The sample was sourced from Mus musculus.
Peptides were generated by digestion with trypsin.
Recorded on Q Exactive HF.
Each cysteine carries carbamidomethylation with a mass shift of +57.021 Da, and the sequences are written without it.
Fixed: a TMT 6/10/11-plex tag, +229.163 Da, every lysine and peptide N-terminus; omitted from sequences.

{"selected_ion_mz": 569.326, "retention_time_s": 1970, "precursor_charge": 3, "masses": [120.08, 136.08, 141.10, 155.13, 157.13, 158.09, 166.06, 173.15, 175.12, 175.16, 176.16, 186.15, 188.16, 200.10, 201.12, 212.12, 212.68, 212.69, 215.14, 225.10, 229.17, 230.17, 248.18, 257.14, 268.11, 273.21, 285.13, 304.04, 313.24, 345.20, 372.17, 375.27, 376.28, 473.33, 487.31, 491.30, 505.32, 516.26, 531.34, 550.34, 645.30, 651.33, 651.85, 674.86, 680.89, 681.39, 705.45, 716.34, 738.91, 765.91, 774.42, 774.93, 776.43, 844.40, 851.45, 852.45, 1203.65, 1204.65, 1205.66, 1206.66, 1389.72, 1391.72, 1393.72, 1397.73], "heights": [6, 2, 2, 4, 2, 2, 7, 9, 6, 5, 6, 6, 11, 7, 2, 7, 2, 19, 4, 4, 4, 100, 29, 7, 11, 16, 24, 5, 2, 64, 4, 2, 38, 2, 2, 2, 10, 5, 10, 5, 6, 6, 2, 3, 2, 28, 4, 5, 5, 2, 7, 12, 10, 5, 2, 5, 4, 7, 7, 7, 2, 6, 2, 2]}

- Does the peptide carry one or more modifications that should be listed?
  Affirmative: deamidation on N1.

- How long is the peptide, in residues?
  9 residues long.

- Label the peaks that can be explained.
  376.28: y1 | 505.32: y2 | 531.34: y5 2+ | 681.39: y8 2+ | 345.20: b1 | 516.26: b3 | 645.30: b4 | 716.34: b5 | 844.40: b6 | 487.31: y2-H2O | 230.17: intact tag

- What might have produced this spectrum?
  N[+0.9840]GNEAQKEK, probability 99%

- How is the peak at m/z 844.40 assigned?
  Peak at m/z 844.40, assigned b6: the first 6 residues (NGNEAQ), charge 1+.

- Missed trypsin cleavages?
  After K7; 1 in total.

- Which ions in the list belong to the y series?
  y1, y2, y5 and y8.